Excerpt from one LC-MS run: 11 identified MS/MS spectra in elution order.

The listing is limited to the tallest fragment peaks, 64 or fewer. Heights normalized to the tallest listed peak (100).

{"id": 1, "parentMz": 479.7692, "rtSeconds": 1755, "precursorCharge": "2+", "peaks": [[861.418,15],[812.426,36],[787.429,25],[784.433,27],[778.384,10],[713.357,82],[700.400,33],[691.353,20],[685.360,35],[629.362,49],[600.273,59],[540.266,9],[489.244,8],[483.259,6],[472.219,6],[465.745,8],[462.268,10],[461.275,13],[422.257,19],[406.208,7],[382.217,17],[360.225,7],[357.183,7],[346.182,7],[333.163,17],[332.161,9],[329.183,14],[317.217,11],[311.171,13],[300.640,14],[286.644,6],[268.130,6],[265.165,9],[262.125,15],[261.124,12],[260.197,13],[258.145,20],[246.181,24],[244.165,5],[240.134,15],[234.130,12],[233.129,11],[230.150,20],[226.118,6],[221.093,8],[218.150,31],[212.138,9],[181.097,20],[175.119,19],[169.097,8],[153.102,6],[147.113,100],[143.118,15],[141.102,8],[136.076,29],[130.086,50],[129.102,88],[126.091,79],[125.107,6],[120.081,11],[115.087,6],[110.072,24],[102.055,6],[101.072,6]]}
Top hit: DREAQLVK (prob. 95%)
Calculated mass: 957.5243 Da
Matched intensity: 44%
Marked peaks:
| m/z | ion |
|---|---|
| 101.072 | immonium Q |
| 102.055 | immonium E |
| 129.102 | y(1)-H2O |
| 130.086 | y(1)-NH3 |
| 147.113 | y(1) |
| 244.165 | y(4)++ |
| 246.181 | y(2) |
| 300.640 | b(5)++ |
| 357.183 | b(6)++ |
| 422.257 | y(7)++ |
| 472.219 | b(4) |
| 600.273 | b(5) |
| 685.360 | a(6) |
| 713.357 | b(6) |
| 784.433 | a(7) |
| 812.426 | b(7) |

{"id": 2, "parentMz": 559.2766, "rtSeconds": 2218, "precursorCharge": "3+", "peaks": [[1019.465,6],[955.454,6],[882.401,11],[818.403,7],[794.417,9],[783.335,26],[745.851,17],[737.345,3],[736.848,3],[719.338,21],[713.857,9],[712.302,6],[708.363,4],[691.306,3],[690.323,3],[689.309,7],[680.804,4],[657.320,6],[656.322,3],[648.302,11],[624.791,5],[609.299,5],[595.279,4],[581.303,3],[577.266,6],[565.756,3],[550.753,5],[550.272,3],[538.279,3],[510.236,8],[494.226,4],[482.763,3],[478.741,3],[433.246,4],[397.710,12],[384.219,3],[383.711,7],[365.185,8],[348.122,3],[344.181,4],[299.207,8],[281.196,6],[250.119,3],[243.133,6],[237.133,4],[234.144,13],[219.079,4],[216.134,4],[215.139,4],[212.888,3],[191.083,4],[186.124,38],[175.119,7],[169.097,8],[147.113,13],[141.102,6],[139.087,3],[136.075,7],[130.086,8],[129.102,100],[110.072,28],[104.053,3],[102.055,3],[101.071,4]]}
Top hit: GKIETQHVAAM[Oxidation]EMSK (prob. 99%)
Calculated mass: 1674.8069 Da
Matched intensity: 84%
Organism: Mus musculus
Marked peaks:
| m/z | ion |
|---|---|
| 101.071 | immonium Q |
| 102.055 | immonium E |
| 104.053 | immonium M |
| 110.072 | immonium H |
| 129.102 | y(1)-H2O |
| 130.086 | y(1)-NH3 |
| 141.102 | b(3)-H2O++ |
| 147.113 | y(1) |
| 169.097 | b(2)-NH3 |
| 186.124 | b(2) |
| 191.083 | internal AM[Oxidation]-CO |
| 215.139 | internal IE-CO |
| 216.134 | y(2)-H2O |
| 219.079 | internal AM[Oxidation] |
| 234.144 | y(2) |
| 237.133 | internal HV |
| 243.133 | internal IE |
| 281.196 | b(3)-H2O |
| 299.207 | b(3) |
| 344.181 | internal IET |
| 348.122 | internal AM[Oxidation]E |
| 365.185 | y(3) |
| 397.710 | b(7)++ |
| 482.763 | b(9)++ |
| 494.226 | y(4) |
| 510.236 | y(9)++ |
| 565.756 | y(10)-NH3++ |
| 577.266 | y(5)-CH4SO |
| 624.791 | y(11)++ |
| 648.302 | y(6)-CH4SO |
| 656.322 | b(12)++ |
| 680.804 | y(12)-NH3++ |
| 689.309 | y(12)++ |
| 712.302 | y(6) |
| 713.857 | y(13)-CH4SO++ |
| 719.338 | y(7)-CH4SO |
| 736.848 | y(13)-H2O++ |
| 737.345 | y(13)-NH3++ |
| 745.851 | y(13)++ |
| 783.335 | y(7) |
| 794.417 | b(7) |
| 818.403 | y(8)-CH4SO |
| 882.401 | y(8) |
| 1019.465 | y(9) |

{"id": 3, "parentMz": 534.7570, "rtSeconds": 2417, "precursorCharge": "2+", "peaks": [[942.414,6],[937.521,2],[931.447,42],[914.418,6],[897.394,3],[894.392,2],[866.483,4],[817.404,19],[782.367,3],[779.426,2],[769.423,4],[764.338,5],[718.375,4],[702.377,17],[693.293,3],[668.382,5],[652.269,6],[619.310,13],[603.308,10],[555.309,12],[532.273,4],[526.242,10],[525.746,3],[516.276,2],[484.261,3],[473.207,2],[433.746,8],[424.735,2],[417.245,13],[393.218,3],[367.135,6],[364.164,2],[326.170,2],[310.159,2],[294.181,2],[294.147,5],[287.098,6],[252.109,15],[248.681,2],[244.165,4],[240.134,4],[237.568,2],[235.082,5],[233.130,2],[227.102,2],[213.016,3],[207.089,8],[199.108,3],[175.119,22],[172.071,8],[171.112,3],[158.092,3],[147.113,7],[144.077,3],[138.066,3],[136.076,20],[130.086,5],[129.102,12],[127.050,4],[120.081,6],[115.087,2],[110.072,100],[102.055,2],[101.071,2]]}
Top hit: HNDVADLER (prob. 99%)
Calculated mass: 1067.4996 Da
Matched intensity: 58%
Organism: Mus musculus
Marked peaks:
| m/z | ion |
|---|---|
| 102.055 | immonium E |
| 110.072 | immonium H |
| 158.092 | y(1)-NH3 |
| 171.112 | internal VA |
| 175.119 | y(1) |
| 235.082 | b(2)-NH3 |
| 252.109 | b(2) |
| 367.135 | b(3) |
| 417.245 | y(3) |
| 525.746 | prec-H2O++ |
| 526.242 | prec-NH3++ |
| 532.273 | y(4) |
| 603.308 | y(5) |
| 652.269 | b(6) |
| 702.377 | y(6) |
| 817.404 | y(7) |
| 894.392 | b(8) |
| 914.418 | y(8)-NH3 |
| 931.447 | y(8) |

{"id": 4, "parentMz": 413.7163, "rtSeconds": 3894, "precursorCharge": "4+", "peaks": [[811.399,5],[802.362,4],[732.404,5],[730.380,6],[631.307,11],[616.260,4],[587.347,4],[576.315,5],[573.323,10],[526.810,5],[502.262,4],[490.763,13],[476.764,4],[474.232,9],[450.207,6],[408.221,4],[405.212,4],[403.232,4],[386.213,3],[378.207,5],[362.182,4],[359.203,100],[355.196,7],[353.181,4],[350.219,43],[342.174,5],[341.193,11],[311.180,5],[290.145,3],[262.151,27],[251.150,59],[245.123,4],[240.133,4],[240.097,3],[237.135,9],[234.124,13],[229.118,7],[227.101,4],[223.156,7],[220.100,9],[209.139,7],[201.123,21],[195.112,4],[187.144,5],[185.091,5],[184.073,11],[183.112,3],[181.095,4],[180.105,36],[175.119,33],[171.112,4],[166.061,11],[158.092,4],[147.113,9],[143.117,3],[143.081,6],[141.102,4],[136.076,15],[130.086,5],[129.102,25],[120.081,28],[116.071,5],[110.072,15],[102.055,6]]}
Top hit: LHVPEKFEPTDPSR (prob. 99%)
Calculated mass: 1650.8366 Da
Matched intensity: 64%
Organism: Mus musculus
Marked peaks:
| m/z | ion |
|---|---|
| 102.055 | immonium E |
| 110.072 | immonium H |
| 120.081 | immonium F |
| 158.092 | y(1)-NH3 |
| 175.119 | y(1) |
| 180.105 | y(3)++ |
| 185.091 | internal PS |
| 209.139 | internal HV-CO |
| 223.156 | a(2) |
| 227.101 | internal PE |
| 237.135 | internal HV |
| 245.123 | y(2)-NH3 |
| 251.150 | b(2) |
| 262.151 | y(2) |
| 341.193 | y(3)-H2O |
| 342.174 | y(3)-NH3 |
| 350.219 | b(3) |
| 355.196 | internal PEK |
| 359.203 | y(3) |
| 405.212 | internal EKF |
| 474.232 | y(4) |
| 490.763 | b(8)++ |
| 502.262 | internal PEKF |
| 576.315 | b(5) |
| 631.307 | internal PEKFE |

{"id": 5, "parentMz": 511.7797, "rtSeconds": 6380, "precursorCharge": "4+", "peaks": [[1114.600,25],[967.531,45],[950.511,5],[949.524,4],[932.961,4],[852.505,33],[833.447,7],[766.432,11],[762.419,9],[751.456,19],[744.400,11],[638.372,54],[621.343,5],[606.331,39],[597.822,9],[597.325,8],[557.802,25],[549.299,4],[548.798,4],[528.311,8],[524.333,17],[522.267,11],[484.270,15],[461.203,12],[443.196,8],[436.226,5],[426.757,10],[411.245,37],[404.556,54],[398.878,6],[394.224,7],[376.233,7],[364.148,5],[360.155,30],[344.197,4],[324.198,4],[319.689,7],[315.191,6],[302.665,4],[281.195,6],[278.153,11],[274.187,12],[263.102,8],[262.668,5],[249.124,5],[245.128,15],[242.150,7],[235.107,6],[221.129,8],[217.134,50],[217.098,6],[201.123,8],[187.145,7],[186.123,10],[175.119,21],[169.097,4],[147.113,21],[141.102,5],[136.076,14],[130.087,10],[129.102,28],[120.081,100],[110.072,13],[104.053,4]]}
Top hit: GKLQTFSAPFDTINLHVR (prob. 99%)
Calculated mass: 2043.0902 Da
Matched intensity: 83%
Organism: Mus musculus
Marked peaks:
| m/z | ion |
|---|---|
| 110.072 | immonium H |
| 120.081 | immonium F |
| 141.102 | b(3)-H2O++ |
| 169.097 | b(2)-NH3 |
| 175.119 | y(1) |
| 186.123 | b(2) |
| 217.098 | internal FS-H2O |
| 217.134 | internal PF-CO |
| 221.129 | internal TF-CO |
| 235.107 | internal FS |
| 242.150 | internal LQ |
| 245.128 | internal PF |
| 249.124 | internal TF |
| 262.668 | y(4)++ |
| 263.102 | internal FD |
| 274.187 | y(2) |
| 281.195 | b(3)-H2O |
| 319.689 | y(5)++ |
| 360.155 | internal PFD |
| 364.148 | internal FDT |
| 376.233 | y(6)++ |
| 394.224 | y(3)-NH3 |
| 404.556 | y(10)+++ |
| 411.245 | y(3) |
| 426.757 | y(7)++ |
| 461.203 | internal PFDT |
| 484.270 | y(8)++ |
| 524.333 | y(4) |
| 528.311 | b(5) |
| 548.798 | y(9)-H2O++ |
| 549.299 | y(9)-H2O++ isotope |
| 557.802 | y(9)++ |
| 597.325 | y(10)-H2O++ |
| 597.822 | y(10)-NH3++ |
| 606.331 | y(10)++ |
| 621.343 | y(5)-NH3 |
| 638.372 | y(5) |
| 744.400 | b(7)-H2O |
| 751.456 | y(6) |
| 762.419 | b(7) |
| 833.447 | b(8) |
| 852.505 | y(7) |
| 949.524 | y(8)-H2O |
| 950.511 | y(8)-NH3 |
| 967.531 | y(8) |
| 1114.600 | y(9) |

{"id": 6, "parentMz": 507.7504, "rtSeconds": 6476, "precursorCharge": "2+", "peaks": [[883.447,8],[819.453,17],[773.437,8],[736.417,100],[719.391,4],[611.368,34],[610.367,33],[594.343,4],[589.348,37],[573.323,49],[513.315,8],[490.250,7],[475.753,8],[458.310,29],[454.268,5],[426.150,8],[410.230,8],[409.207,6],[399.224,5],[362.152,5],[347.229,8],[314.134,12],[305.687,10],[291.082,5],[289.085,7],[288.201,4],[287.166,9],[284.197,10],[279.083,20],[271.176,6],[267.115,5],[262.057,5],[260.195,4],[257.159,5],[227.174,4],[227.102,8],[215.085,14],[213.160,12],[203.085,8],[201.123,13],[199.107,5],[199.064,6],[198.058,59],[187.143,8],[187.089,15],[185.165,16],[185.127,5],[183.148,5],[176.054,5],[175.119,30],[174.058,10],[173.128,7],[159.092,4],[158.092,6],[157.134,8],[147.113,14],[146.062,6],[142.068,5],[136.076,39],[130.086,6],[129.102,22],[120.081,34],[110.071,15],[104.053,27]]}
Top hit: MM[Oxidation]FMGLIR (prob. 90%); M[Oxidation]MFMGLIR (prob. 5%)
Calculated mass: 1013.4861 Da
Matched intensity: 39%
Organism: Mus musculus
Marked peaks, taking the likeliest candidate:
| m/z | ion |
|---|---|
| 104.053 | immonium M |
| 120.081 | immonium F |
| 158.092 | y(1)-NH3 |
| 175.119 | y(1) |
| 215.085 | b(2)-CH4SO |
| 271.176 | y(2)-NH3 |
| 279.083 | b(2) |
| 288.201 | y(2) |
| 362.152 | b(3)-CH4SO |
| 426.150 | b(3) |
| 458.310 | y(4) |
| 475.753 | prec-CH4SO++ |
| 589.348 | y(5) |
| 719.391 | y(6)-NH3 |
| 736.417 | y(6) |
| 819.453 | y(7)-CH4SO |
| 883.447 | y(7) |
Probable co-eluting peptide: VLAITSYSIPESIK/3 at m/z 507.62, with y(1) 147.113, b(2) 213.160, y(2) 260.195, b(3) 284.197, y(3) 347.229, y(5) 573.323, y(7) 773.437

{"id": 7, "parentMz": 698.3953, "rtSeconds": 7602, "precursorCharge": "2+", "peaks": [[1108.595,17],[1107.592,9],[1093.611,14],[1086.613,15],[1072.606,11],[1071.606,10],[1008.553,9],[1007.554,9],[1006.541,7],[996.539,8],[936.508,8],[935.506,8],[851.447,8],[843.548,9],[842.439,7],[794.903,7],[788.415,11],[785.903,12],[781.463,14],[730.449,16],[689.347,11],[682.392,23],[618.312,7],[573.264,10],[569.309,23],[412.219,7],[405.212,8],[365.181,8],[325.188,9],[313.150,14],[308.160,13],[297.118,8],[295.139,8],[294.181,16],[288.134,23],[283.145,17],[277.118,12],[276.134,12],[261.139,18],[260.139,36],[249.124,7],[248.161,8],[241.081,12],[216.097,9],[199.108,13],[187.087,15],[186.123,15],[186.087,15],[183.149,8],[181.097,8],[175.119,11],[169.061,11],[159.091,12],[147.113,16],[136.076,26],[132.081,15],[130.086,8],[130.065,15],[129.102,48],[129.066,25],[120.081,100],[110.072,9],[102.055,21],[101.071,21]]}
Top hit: NPLGLIVALDENK (prob. 90%)
Calculated mass: 1394.7769 Da
Matched intensity: 18%
Organism: Mus musculus
Marked peaks:
| m/z | ion |
|---|---|
| 102.055 | immonium E |
| 129.102 | y(1)-H2O |
| 130.086 | y(1)-NH3 |
| 147.113 | y(1) |
| 308.160 | b(3)-NH3 |
| 325.188 | b(3) |
| 365.181 | b(4)-NH3 |
| 618.312 | y(5) |
| 689.347 | y(6) |
| 788.415 | y(7) |
| 1071.606 | y(10) |
| 1072.606 | y(10) isotope |

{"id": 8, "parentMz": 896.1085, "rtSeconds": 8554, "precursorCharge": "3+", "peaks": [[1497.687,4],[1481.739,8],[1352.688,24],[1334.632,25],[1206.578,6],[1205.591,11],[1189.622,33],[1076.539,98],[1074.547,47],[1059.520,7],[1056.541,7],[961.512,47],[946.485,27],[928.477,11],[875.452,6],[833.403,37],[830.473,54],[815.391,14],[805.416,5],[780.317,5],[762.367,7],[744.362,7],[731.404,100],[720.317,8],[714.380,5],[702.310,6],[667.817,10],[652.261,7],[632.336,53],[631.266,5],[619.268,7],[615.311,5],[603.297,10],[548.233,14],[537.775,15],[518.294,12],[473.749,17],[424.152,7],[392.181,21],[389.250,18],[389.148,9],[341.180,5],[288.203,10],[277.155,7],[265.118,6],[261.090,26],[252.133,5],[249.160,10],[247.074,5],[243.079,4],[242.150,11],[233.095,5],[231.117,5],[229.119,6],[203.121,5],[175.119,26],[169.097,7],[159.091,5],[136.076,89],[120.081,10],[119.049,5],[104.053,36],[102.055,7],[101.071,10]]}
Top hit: APATYDTLLQMEYLDMVVNETLR (prob. 98%)
Calculated mass: 2685.3030 Da
Matched intensity: 89%
Organism: Mus musculus
Marked peaks:
| m/z | ion |
|---|---|
| 101.071 | immonium Q |
| 102.055 | immonium E |
| 104.053 | immonium M |
| 136.076 | immonium Y |
| 169.097 | b(2) |
| 175.119 | y(1) |
| 203.121 | internal MV-CO |
| 229.119 | internal LD |
| 231.117 | internal MV |
| 233.095 | internal ME-CO |
| 242.150 | internal LQ |
| 243.079 | internal ME-H2O |
| 247.074 | internal DM |
| 249.160 | internal YL-CO |
| 261.090 | internal ME |
| 265.118 | internal TY |
| 277.155 | internal YL |
| 288.203 | y(2) |
| 341.180 | b(4) |
| 389.148 | internal QME |
| 389.250 | y(3) |
| 392.181 | internal YLD |
| 424.152 | internal MEY |
| 518.294 | y(4) |
| 548.233 | internal PATYD |
| 615.311 | y(5)-NH3 |
| 619.268 | b(6) |
| 632.336 | y(5) |
| 702.310 | b(7)-H2O |
| 714.380 | y(6)-NH3 |
| 720.317 | b(7) |
| 731.404 | y(6) |
| 815.391 | b(8)-H2O |
| 830.473 | y(7) |
| 833.403 | b(8) |
| 928.477 | b(9)-H2O |
| 946.485 | b(9) |
| 961.512 | y(8) |
| 1056.541 | b(10)-H2O |
| 1059.520 | y(9)-NH3 |
| 1074.547 | b(10) |
| 1076.539 | y(9) |
| 1189.622 | y(10) |
| 1205.591 | b(11) |
| 1334.632 | b(12) |
| 1352.688 | y(11) |
| 1481.739 | y(12) |
| 1497.687 | b(13) |

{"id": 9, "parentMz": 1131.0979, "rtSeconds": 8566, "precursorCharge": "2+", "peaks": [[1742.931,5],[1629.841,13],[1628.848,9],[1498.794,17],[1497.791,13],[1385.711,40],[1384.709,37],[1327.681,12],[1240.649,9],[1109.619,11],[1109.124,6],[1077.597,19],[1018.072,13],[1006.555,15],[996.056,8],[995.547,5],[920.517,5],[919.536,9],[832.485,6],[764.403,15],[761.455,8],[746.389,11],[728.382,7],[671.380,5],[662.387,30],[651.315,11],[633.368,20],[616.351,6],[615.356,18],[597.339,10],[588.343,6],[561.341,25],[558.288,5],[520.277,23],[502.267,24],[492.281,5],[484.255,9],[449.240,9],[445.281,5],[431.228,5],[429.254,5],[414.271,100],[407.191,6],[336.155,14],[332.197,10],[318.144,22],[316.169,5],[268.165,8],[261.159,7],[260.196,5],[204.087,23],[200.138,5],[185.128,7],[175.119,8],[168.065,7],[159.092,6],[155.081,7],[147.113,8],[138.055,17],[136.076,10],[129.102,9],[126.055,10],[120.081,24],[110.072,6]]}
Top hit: STFIALMIGSYASSAVTFPGIK (prob. 99%)
Calculated mass: 2260.1813 Da
Matched intensity: 76%
Organism: Mus musculus
Marked peaks:
| m/z | ion |
|---|---|
| 120.081 | immonium F |
| 129.102 | y(1)-H2O |
| 136.076 | immonium Y |
| 147.113 | y(1) |
| 155.081 | internal PG |
| 185.128 | internal IA |
| 260.196 | y(2) |
| 261.159 | internal FI |
| 268.165 | internal PGI |
| 316.169 | internal ALM |
| 318.144 | b(3)-H2O |
| 332.197 | internal FIA |
| 336.155 | b(3) |
| 414.271 | y(4) |
| 429.254 | internal IALM |
| 431.228 | b(4)-H2O |
| 445.281 | internal FIAL |
| 449.240 | b(4) |
| 492.281 | a(5) |
| 502.267 | b(5)-H2O |
| 520.277 | b(5) |
| 561.341 | y(5) |
| 615.356 | b(6)-H2O |
| 633.368 | b(6) |
| 662.387 | y(6) |
| 746.389 | b(7)-H2O |
| 761.455 | y(7) |
| 764.403 | b(7) |
| 832.485 | y(8) |
| 919.536 | y(9) |
| 1006.555 | y(10) |
| 1077.597 | y(11) |
| 1240.649 | y(12) |
| 1327.681 | y(13) |
| 1384.709 | y(14) |
| 1385.711 | y(14) isotope |
| 1497.791 | y(15) |
| 1498.794 | y(15) isotope |
| 1628.848 | y(16) |
| 1629.841 | y(16) isotope |

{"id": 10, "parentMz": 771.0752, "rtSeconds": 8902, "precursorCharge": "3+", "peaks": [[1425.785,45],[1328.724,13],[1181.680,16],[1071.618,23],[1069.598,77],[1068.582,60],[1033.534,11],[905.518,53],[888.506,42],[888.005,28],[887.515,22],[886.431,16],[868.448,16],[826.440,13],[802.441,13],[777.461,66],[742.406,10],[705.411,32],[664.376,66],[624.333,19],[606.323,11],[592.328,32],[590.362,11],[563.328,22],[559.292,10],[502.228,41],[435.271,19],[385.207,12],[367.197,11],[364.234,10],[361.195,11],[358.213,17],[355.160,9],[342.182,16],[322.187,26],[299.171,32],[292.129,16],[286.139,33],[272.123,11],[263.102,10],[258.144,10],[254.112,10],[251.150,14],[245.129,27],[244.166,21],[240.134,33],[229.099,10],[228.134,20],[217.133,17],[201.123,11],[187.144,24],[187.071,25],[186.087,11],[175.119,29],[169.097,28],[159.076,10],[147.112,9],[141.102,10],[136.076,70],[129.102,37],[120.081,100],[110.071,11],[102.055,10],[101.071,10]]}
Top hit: FDPAAPSSLPFLYQLTQLFR (prob. 99%)
Calculated mass: 2310.2049 Da
Matched intensity: 56%
Organism: Mus musculus
Marked peaks:
| m/z | ion |
|---|---|
| 101.071 | immonium Q |
| 120.081 | immonium F |
| 136.076 | immonium Y |
| 141.102 | internal PA-CO |
| 169.097 | internal PA |
| 175.119 | y(1) |
| 201.123 | internal SL |
| 217.133 | internal PF-CO |
| 240.134 | internal PAA |
| 245.129 | internal PF |
| 254.112 | internal PSS-H2O |
| 263.102 | b(2) |
| 272.123 | internal PSS |
| 292.129 | internal YQ |
| 322.187 | y(2) |
| 355.160 | internal DPAA |
| 358.213 | internal LPF |
| 385.207 | internal PSSL |
| 435.271 | y(3) |
| 502.228 | b(5) |
| 563.328 | y(4) |
| 664.376 | y(5) |
| 777.461 | y(6) |
| 886.431 | b(9) |
| 887.515 | y(7)-H2O |
| 905.518 | y(7) |
| 1068.582 | y(8) |
| 1328.724 | y(10) |
| 1425.785 | y(11) |

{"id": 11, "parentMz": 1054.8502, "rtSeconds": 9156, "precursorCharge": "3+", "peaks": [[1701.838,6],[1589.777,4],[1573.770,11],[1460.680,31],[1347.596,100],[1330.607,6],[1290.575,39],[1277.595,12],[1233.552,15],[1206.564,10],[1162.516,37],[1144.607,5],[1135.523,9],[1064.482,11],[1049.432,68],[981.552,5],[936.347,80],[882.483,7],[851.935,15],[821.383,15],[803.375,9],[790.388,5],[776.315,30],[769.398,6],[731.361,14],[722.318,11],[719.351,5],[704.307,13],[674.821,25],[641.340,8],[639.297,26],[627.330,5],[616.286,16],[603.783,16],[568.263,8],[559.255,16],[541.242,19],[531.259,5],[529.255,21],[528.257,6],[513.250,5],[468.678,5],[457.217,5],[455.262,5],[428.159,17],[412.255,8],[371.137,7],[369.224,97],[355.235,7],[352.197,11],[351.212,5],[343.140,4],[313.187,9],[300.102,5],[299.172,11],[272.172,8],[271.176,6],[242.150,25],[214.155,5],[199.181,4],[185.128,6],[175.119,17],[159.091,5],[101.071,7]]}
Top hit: EMGAGLYVGWAAAALQLLGGALLC[Carbamidomethyl]C[Carbamidomethyl]SC[Carbamidomethyl]PPR (prob. 99%)
Calculated mass: 3161.5283 Da
Matched intensity: 81%
Organism: Mus musculus
Marked peaks:
| m/z | ion |
|---|---|
| 101.071 | immonium Q |
| 159.091 | immonium W |
| 175.119 | y(1) |
| 185.128 | internal AL |
| 214.155 | internal LQ-CO |
| 242.150 | internal LQ |
| 272.172 | y(2) |
| 299.172 | internal GAGL |
| 300.102 | b(3)-H2O |
| 313.187 | internal ALQ |
| 351.212 | y(3)-H2O |
| 352.197 | y(3)-NH3 |
| 355.235 | internal LQL |
| 369.224 | y(3) |
| 371.137 | b(4)-H2O |
| 412.255 | internal QLLG |
| 428.159 | b(5)-H2O |
| 468.678 | y(7)++ |
| 529.255 | y(4) |
| 531.259 | a(6) |
| 541.242 | b(6)-H2O |
| 559.255 | b(6) |
| 616.286 | y(5) |
| 704.307 | b(7)-H2O |
| 722.318 | b(7) |
| 776.315 | y(6) |
| 803.375 | b(8)-H2O |
| 821.383 | b(8) |
| 936.347 | y(7) |
| 1049.432 | y(8) |
| 1064.482 | b(10) |
| 1135.523 | b(11) |
| 1162.516 | y(9) |
| 1206.564 | b(12) |
| 1233.552 | y(10) |
| 1277.595 | b(13) |
| 1290.575 | y(11) |
| 1347.596 | y(12) |
| 1460.680 | y(13) |
| 1573.770 | y(14) |
| 1589.777 | b(16) |

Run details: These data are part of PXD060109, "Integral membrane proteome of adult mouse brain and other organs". organism=Mus musculus. Conditions of this sample: genotype: wild type; material: intestine; extract: integral membrane fraction (carbonate-extracted); time: adult. For digestion, trypsin was used.